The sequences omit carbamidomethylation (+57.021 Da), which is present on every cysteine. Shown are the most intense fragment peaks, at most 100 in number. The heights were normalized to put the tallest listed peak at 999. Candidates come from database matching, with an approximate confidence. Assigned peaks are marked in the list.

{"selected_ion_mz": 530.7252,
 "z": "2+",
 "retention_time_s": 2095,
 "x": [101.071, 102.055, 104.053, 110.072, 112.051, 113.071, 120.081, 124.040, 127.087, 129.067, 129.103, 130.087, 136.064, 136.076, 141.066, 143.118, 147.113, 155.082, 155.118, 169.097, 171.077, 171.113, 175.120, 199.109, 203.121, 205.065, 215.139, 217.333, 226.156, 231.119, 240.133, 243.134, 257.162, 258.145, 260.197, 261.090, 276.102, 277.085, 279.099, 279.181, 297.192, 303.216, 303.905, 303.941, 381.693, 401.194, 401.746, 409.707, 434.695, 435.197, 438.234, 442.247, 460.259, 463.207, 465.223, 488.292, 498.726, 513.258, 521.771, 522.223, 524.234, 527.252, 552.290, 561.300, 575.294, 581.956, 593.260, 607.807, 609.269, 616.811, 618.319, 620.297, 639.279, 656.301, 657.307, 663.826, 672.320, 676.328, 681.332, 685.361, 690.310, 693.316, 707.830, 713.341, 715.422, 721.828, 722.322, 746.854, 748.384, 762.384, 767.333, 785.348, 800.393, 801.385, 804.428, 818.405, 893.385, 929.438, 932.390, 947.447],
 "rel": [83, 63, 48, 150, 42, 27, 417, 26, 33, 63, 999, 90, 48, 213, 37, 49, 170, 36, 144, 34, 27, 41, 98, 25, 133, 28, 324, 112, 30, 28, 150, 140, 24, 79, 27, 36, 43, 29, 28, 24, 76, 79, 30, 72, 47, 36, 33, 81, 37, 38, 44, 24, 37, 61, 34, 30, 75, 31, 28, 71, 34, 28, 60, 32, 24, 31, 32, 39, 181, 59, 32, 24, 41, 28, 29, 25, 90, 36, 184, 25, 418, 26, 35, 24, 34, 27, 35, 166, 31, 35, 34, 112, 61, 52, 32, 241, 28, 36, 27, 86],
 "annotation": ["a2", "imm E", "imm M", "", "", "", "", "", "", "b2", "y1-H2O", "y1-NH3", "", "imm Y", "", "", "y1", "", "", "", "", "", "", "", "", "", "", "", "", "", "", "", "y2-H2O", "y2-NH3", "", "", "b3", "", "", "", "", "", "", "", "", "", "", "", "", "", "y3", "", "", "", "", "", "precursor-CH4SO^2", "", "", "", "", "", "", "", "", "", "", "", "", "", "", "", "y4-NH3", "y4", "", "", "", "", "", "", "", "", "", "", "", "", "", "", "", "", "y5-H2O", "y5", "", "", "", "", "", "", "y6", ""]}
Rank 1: AGM[Oxidation]EW[Dioxidation]YQK, 40%
Measured neutral mass: 1059.436 Da

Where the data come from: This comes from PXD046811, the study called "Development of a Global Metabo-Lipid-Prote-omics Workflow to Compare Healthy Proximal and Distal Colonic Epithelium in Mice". The sample comes from Mus musculus. Conditions of this sample: genotype: wild type; health: healthy. The digest was prepared with trypsin. Instrument: Q Exactive HF-X (fragmentation by HCD).